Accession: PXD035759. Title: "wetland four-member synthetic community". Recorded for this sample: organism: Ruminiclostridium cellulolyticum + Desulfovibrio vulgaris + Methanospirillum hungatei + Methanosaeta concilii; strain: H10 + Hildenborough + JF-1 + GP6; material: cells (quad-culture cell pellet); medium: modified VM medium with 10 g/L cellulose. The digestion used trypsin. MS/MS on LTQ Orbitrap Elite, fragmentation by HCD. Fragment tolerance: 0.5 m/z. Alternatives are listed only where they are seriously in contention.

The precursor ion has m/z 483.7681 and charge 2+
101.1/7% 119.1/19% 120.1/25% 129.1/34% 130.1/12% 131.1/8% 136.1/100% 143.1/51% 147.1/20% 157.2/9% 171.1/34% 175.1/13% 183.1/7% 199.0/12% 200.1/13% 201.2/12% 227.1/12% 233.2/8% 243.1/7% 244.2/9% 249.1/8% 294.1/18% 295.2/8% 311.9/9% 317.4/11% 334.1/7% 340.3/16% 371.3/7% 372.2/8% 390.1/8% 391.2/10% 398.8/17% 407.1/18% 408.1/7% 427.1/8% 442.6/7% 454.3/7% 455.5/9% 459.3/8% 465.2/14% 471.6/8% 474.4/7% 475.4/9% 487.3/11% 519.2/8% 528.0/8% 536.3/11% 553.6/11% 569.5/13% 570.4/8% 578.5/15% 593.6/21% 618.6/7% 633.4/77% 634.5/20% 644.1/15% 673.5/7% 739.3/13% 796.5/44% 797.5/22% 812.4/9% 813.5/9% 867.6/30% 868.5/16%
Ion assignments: 147.1 [y1+], 294.1 [y2+], 407.1 [y3+], 536.3 [y4+], 633.4 [y5+], 317.4 [y5++], 796.5 [y6+], 398.8 [y6++], 867.6 [y7+], 171.1 [b2+], 334.1 [b3+], 673.5 [b6+], 129.1 [y1-H2O+], 143.1 [a2+], 120.1 [imm F], 136.1 [imm Y], 634.5 [y5+ M+1], 797.5 [y6+ M+1], 868.5 [y7+ M+1]
Assignment: VAYPELFK - confident
Molecular formula: C48H71N9O12
Monoisotopic mass: 965.5222 Da
Share of listed intensity explained: 55%
Protein match: Periplasmic binding protein (Ccel_3204, B8I0G8)
Residues: 326-333
Taxon: Ruminiclostridium cellulolyticum
Measured neutral mass: 965.522 Da
Order taken from the database: none